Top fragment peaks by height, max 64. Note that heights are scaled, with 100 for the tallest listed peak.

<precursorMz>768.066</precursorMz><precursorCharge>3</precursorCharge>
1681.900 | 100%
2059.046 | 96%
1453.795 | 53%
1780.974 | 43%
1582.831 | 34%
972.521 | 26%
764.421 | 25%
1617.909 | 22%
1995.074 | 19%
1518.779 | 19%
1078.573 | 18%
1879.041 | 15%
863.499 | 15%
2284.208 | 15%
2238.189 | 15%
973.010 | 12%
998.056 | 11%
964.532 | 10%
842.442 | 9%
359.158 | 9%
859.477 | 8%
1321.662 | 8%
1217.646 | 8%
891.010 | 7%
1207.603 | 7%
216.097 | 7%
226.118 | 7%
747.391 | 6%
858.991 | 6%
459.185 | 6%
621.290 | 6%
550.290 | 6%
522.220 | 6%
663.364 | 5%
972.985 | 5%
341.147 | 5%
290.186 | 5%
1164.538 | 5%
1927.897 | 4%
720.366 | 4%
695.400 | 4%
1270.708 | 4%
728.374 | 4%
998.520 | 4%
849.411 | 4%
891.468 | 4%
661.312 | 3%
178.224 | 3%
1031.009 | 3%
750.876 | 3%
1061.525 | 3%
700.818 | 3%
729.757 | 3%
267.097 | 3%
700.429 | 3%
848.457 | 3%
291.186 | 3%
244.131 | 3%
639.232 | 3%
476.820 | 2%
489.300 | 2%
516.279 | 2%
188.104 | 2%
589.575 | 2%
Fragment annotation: y(12) at 1453.795; y(13) +E at 1582.831; y(14) +V at 1681.900; y(15) +V at 1780.974; y(16)++ +Y at 972.521; y(17) +D at 2059.046; b(2) +DK at 244.131; b(3) +D at 359.158; b(4) +Y at 522.220; b(5) +V at 621.290; b(6) +V at 720.366; b(7) +E at 849.411; y(14)-CH4SO at 1617.909; y(17)-CH4SO at 1995.074; b(2)-H2O at 226.118; b(3)-H2O at 341.147
Proposed peptides:
1) DKDYVVEPEVAQM(ox)QRPIIR [0.90]
Modified residues: oxidation on M13 | Molecular formula: C100H164N28O32S | Intensity explained: 57% | Protein match: LP18708p (nocte, Q9W2U7) | Location: 533-551 | Species: Drosophila melanogaster | Measured neutral mass: 2301.176 Da

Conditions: The sample was obtained from Drosophila melanogaster. Sample details: strain: S2 cells; material: nuclear extract; extract: immunoprecipitation eluate. Enzyme used for proteolysis: trypsin. Measured on Orbitrap Fusion Lumos.